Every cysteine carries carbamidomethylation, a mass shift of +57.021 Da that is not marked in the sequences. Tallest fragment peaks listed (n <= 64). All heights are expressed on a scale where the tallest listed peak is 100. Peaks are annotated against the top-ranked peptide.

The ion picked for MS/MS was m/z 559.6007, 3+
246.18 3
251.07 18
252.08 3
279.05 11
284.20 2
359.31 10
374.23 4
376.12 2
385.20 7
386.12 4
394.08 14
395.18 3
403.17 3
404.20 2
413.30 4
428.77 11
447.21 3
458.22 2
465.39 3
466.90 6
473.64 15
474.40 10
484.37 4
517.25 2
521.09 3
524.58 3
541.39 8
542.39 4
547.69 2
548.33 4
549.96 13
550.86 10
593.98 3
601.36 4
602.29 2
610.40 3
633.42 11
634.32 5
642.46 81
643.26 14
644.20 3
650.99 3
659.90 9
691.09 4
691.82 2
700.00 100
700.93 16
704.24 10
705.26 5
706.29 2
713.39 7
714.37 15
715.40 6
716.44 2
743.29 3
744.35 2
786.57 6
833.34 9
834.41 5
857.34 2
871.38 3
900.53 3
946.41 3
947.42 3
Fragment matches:
y2	246.18
y3	359.31
y4	458.22
y8++	465.39
y10++	593.98
y11++	642.46
y11+++	428.77
y12++	700.00
b2	279.05
b3	394.08
b10++	610.40
b11++	659.90
y11-H2O++	633.42
b3-H2O	376.12
a2	251.07
b3 13C	395.18
Rank 1: DYDPEQNKDNVLAR (prob. 99%)
Theoretical neutral mass: 1675.7802 Da
Precursor mass error: +0.1 ppm
Backbone bonds with an ion: 7 of 13
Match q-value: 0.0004

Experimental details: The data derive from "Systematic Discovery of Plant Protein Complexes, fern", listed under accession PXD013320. Derived from Ceratopteris richardii. Recorded for this sample: run type: fraction series; material: frond extract; extract: native extract, size exclusion chromatography. Protease for the digest: trypsin. Tandem mass spectra were obtained on Orbitrap Fusion. Low-resolution MS/MS; allow 0.5 m/z on fragment masses.